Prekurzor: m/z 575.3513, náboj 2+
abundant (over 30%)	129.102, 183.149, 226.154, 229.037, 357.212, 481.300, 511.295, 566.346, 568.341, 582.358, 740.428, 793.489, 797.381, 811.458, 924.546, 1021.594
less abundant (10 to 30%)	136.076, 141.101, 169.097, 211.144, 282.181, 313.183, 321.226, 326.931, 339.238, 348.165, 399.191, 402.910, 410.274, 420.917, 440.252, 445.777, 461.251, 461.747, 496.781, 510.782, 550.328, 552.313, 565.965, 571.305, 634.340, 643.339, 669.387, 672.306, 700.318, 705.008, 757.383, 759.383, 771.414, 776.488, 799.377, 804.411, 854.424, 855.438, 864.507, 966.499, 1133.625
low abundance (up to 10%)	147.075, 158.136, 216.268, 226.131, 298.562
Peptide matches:
- KPLAASPKPAGL 99%
Precursor mass error: -3.2 ppm | Explained intensity: 52% | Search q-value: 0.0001 | Protein: Microtubule-associated protein 1B (MAP1B, P46821) | Protein positions: 2266-2277 | Organism: Homo sapiens | Residues the ladder does not order: P7-K8, G11-L12
Peak identities:
- internal PA-CO, 141.101
- internal PA, 169.097
- internal PL-CO, 183.149
- internal PL, 211.144
- b2, 226.154
- internal PLA, 282.181
- internal SPK, 313.183
- b3-H2O, 321.226
- b3, 339.238
- y4, 357.212
- b4, 410.274
- b9++, 445.777
- b10++, 481.300
- b6-H2O, 550.328
- parent-H2O++, 566.346
- b6, 568.341
- y6, 582.358
- y7, 669.387
- y8, 740.428
- b8, 793.489
- y9, 811.458
- y10, 924.546
- y11, 1021.594

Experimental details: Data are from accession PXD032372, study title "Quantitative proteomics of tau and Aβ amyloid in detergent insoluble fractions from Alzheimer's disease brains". The biological source of the sample is Homo sapiens. For digestion, Lys-N was used. Acquired on Orbitrap Eclipse with HCD.